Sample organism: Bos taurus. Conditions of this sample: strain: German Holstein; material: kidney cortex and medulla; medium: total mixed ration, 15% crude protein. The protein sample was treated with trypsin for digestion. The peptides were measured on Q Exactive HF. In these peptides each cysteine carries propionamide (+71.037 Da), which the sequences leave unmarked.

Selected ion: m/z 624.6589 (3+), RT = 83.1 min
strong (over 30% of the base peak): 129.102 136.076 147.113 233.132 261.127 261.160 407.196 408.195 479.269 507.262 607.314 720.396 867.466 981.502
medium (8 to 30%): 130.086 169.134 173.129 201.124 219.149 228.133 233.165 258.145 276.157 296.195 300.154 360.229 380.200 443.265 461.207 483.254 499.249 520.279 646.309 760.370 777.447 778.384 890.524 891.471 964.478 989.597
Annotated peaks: {"129.102": "y1-H2O", "130.086": "y1-NH3", "147.113": "y1", "173.129": "int(SL-CO)", "201.124": "int(SL)", "228.133": "int(LN)", "233.132": "a2", "233.165": "int(IF-CO)", "258.145": "y2-H2O", "261.127": "b2", "261.160": "int(IF)", "276.157": "y2", "360.229": "int(IFV)", "380.200": "a3", "407.196": "y3", "408.195": "b3", "443.265": "b4-CH4SO", "461.207": "int(SLME)", "479.269": "a4", "499.249": "int(PSSLN)", "507.262": "b4", "520.279": "y4", "607.314": "y5", "720.396": "y6", "760.370": "b7-H2O", "778.384": "b7", "867.466": "y7", "891.471": "b8", "964.478": "y8-NH3", "981.502": "y8"}
Leading candidate: M[+15.9949]IFVPSSLNFLSLMEK
Conf.: 0.99
Mods: oxidation on M1 | Chemical formula: C86H138N18O24S2 | Intensity explained: 85% | From protein: Estradiol 17-beta-dehydrogenase 11 (HSD17B11, Q2KIS5) | Protein's organism: Bos taurus | Measured neutral mass: 1870.955 Da | Residues the ladder does not order: M1-I2, P5-S7